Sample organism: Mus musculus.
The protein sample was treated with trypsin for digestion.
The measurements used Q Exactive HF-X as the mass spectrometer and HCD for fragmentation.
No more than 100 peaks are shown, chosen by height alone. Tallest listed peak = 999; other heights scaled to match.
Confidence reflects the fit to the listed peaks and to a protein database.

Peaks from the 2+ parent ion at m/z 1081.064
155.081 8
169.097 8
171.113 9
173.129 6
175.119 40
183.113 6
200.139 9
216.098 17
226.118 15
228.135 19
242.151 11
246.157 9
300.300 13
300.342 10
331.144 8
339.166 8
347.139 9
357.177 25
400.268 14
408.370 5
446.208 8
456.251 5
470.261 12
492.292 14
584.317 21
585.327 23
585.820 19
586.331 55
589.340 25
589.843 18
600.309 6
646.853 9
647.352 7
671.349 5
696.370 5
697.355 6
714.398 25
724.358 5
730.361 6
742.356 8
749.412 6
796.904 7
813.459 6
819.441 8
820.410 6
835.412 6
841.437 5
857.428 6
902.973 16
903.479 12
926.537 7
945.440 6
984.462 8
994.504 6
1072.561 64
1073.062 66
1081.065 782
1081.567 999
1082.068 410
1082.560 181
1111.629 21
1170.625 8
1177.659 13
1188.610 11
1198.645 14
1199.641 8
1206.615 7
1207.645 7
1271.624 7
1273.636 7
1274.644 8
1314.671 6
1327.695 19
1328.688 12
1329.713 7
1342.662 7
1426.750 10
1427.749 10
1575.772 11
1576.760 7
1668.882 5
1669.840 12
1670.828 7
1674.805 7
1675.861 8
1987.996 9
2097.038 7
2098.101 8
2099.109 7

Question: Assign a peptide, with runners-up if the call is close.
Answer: {"LNEIVGNEDTVSRLEVFAR": "99%"}

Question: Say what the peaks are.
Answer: prec(2+) 13C at 1081.567; prec(2+) at 1081.065; prec(2+) 13C2 at 1082.068; prec-NH3(2+) 13C at 1073.062; prec-NH3(2+) at 1072.561; y1 at 175.119; b3 at 357.177; y10(2+) at 589.340; b2 at 228.135; y10(2+) 13C at 589.843; y16(2+) at 902.973; y4 at 492.292; y10 at 1177.659; y16(2+) 13C at 903.479; b4 at 470.261; b15 at 1669.840; y14-NH3 at 1575.772; a2 at 200.139; y2 at 246.157; y11(2+) at 646.853; b9 at 984.462; b3-H2O at 339.166; b12 at 1271.624; y14(2+) at 796.904; y11(2+) 13C at 647.352; b15(2+) at 835.412

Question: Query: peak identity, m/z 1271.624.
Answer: Assignment for m/z 1271.624: b12, i.e. the first 12 residues (LNEIVGNEDTVS), charge 1+.